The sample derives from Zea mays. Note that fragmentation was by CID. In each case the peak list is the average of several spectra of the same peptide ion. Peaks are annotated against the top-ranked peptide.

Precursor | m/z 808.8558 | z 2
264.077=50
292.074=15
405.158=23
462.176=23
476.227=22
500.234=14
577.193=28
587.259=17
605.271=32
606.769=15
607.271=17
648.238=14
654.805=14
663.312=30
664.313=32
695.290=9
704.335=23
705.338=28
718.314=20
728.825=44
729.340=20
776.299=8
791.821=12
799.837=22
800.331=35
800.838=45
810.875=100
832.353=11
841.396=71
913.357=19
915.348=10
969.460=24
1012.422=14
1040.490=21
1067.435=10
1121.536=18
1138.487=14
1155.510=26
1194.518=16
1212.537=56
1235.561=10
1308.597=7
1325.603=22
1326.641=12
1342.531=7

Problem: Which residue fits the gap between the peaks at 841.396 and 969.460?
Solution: With a residue mass of 128.059, glutamine (Q) matches the gap of 128.064.

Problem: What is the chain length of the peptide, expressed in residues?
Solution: Residue count: 14.

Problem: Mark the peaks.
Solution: 264.077 -> a2, 292.074 -> b2, 405.158 -> b3, 462.176 -> b4, 476.227 -> y4, 577.193 -> b5, 587.259 -> y5-H2O, 605.271 -> y5, 606.769 -> y11(2+), 607.271 -> y11(2+)+i, 648.238 -> b6, 654.805 -> y12-NH3(2+), 663.312 -> y12(2+), 704.335 -> y6, 728.825 -> y13(2+), 776.299 -> b7, 799.837 -> precursor-H2O(2+), 800.331 -> precursor-NH3(2+), 800.838 -> precursor-NH3(2+)+i, 841.396 -> y7, 913.357 -> b8, 969.460 -> y8, 1012.422 -> b9, 1040.490 -> y9, 1138.487 -> y10-NH3, 1155.510 -> y10, 1194.518 -> y11-H2O, 1212.537 -> y11, 1308.597 -> y12-NH3, 1325.603 -> y12

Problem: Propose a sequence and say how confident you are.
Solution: C[Carbamidomethyl]MLGDAQHVEEAEK
Assignment confidence: almost certain
Competing matches: nothing close

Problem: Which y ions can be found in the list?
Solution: y4, y5, y6, y7, y8, y9, y10, y11, y12 and y13.

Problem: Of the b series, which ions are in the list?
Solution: b2, b3, b4, b5, b6, b7, b8 and b9.

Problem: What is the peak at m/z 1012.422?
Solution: At m/z 1012.422 the ion is b9, which denotes the first 9 residues (CMLGDAQHV), charge 1+.